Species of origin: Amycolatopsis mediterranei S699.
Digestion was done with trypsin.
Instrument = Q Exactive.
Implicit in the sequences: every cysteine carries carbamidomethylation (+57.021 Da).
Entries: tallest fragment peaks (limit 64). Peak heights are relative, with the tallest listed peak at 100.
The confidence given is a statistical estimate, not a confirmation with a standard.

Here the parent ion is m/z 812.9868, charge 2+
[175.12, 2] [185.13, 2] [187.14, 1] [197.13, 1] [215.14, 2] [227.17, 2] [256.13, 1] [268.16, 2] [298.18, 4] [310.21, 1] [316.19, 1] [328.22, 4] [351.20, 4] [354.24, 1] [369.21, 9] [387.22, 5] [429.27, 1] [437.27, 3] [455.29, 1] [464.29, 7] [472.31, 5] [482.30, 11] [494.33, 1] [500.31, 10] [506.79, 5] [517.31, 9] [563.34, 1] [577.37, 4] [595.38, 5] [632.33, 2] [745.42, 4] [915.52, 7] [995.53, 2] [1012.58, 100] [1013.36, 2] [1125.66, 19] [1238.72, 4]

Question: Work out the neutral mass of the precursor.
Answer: 1623.959 Da; that is (m/z − 1.00728) times 2.

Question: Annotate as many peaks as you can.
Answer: {"y1 +R": 175.12, "y4 +TLQ": 517.31, "y5 +D": 632.33, "y6 +L": 745.42, "y8 +GL": 915.52, "y9 +P": 1012.58, "y9(2+)": 506.79, "y10 +L": 1125.66, "y10(2+)": 563.34, "b2 +LA": 185.13, "b4 +TT": 387.22, "b5 +L": 500.31, "b3-H2O": 268.16, "b4-H2O": 369.21, "b5-H2O": 482.30, "b6-H2O": 595.38, "a5": 472.31, "int(TL-CO)": 187.14, "int(TL-H2O)": 197.13, "int(TL)": 215.14, "int(LL)": 227.17, "int(TTL-H2O)": 298.18, "int(TLL-H2O)": 310.21, "int(TTL)": 316.19, "int(TLL)": 328.22, "int(TTLL)": 429.27}

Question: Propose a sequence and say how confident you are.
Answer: LATTLLPGLLDTLQR
How sure: confident

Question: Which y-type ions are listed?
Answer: y1, y4, y5, y6, y8, y9 and y10.

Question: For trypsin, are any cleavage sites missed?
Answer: None present.

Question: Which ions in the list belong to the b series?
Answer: b2, b4 and b5.